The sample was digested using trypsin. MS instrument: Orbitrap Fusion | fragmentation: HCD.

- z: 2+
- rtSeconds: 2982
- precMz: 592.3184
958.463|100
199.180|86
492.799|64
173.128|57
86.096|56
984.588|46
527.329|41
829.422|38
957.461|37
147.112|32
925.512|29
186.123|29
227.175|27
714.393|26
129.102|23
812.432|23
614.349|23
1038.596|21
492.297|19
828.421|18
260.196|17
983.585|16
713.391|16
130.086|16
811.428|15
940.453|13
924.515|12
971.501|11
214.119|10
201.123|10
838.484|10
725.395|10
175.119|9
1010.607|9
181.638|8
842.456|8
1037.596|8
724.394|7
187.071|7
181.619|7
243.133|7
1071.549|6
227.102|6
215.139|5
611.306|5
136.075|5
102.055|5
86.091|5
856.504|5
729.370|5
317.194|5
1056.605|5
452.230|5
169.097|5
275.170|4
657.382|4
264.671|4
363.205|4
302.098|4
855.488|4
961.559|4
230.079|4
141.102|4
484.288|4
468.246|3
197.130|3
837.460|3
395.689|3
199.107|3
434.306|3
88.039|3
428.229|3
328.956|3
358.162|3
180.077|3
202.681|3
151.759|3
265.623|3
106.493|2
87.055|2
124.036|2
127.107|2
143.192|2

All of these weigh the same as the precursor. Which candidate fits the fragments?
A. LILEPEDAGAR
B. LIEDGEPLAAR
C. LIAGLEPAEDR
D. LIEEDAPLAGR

Answer: B, LIEDGEPLAAR. Matches among the b and y ions: 3 for A, 7 for B, 3 for C and 4 for D.

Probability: 98%
Labelled peaks: 86.096: imm. L/I; 88.039: imm. D; 102.055: imm. E; 175.119: y1; 199.180: a2; 227.175: b2; 302.098: int EDG; 317.194: y3; 358.162: int IED; 527.329: y5; 713.391: y7; 828.421: y8; 957.461: y9
Likely interfering peptide: SLPVREEILK/2 at m/z 592.35, with 147.112: y1; 201.123: b2; 260.196: y2; 811.428: b7; 924.515: b8; 983.585: y8; 1037.596: b9